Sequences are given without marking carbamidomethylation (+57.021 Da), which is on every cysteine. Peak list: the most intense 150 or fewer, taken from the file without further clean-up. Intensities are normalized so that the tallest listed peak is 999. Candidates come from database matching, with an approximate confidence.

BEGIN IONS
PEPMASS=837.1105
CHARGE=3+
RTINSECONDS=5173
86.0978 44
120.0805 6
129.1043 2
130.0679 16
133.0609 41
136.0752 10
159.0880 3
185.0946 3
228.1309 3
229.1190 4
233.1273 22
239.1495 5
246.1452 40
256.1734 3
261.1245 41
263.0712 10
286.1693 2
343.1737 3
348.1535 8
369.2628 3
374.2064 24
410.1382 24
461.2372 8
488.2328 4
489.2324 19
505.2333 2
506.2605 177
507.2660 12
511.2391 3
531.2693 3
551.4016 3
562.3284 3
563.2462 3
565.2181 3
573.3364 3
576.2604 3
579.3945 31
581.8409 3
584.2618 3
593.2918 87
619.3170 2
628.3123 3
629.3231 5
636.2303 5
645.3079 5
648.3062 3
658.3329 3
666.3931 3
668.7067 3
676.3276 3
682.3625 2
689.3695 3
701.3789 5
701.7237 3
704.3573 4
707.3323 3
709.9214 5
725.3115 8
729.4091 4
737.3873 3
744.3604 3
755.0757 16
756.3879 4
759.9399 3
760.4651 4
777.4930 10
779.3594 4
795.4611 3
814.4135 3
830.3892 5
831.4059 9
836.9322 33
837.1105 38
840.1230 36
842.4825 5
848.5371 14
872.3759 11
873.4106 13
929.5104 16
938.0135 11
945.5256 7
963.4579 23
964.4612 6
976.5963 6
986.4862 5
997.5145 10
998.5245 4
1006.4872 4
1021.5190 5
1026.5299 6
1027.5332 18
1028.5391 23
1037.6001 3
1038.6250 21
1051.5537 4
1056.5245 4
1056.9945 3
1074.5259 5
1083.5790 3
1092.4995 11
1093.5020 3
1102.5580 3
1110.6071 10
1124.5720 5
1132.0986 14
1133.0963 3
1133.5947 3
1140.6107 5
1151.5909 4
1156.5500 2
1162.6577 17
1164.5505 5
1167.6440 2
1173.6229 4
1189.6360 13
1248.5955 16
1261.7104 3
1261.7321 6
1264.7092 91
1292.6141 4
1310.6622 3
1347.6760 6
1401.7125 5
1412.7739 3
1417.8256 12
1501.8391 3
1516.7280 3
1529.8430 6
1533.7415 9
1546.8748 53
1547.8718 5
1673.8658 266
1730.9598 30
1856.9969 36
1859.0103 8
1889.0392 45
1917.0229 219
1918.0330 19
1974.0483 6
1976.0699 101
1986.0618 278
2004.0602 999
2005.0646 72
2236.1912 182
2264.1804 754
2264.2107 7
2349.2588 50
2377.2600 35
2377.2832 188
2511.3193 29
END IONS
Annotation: 133.0609 [y1 +N]; 246.1452 [y2 +L]; 506.2605 [y4 +PY]; 593.2918 [y5 +S]; 963.4579 [y8 +PSW]; 1092.4995 [y9 +E]; 1248.5955 [y10 +R]; 1347.6760 [y11 +V]; 1533.7415 [y13 +GE]; 831.4059 [y14^2 +Q]; 256.1734 [b2 +VR]; 369.2628 [b3 +L]; 579.3945 [b5 +PL]; 777.4930 [b7 +PT]; 848.5371 [b8 +A]; 976.5963 [b9 +Q]; 1162.6577 [b11 +GE]; 1261.7321 [b12 +V]; 1417.8256 [b13 +R]; 1546.8748 [b14 +E]; 1730.9598 [b16 +PS]; 1917.0229 [b17 +W]; 2004.0602 [b18 +S]; 2264.1804 [b20 +PY]; 2377.2600 [b21 +L]; 229.1190 [y2-17]; 489.2324 [y4-17]; 576.2604 [y5-17]; 239.1495 [b2-17]; 120.0805 [b2-17^2]; 760.4651 [b7-17]; 1529.8430 [b14-17]; 1986.0618 [b18-18]; 551.4016 [a5]; 1889.0392 [a17]; 1976.0699 [a18]; 2236.1912 [a20]; 2349.2588 [a21]; 837.1105 [p^3]; 233.1273 [int(PY-28)]; 261.1245 [int(PY)]; 348.1535 [int(SPY)]; 374.2064 [int(PYL)]; 461.2372 [int(SPYL)]; 86.0978 [imm(L/I)]; 136.0752 [imm(Y)]; 507.2660 [y4 iso1]; 964.4612 [y8 iso1]; 1093.5020 [y9 iso1]; 1547.8718 [b14 iso1]; 1918.0330 [b17 iso1]; 2005.0646 [b18 iso1]
Suggested sequence: VRLPLPTAQGEVREPSWSPYLN
Match confidence: 0.99
Modifications: none | Chemical formula: C114H177N31O33 | Error: -1.1 ppm | Explained intensity: 75% | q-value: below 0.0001 | Protein's organism: Pseudomonas fluorescens | Observed mass: 2508.310 Da

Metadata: This one is from Pseudomonas fluorescens. Sample details: material: cells; medium: BHI broth; time: 24 h growth; extract: whole-cell lysate, tryptic digest. Cleavage enzyme: trypsin. Instrument for these spectra: TripleTOF 6600.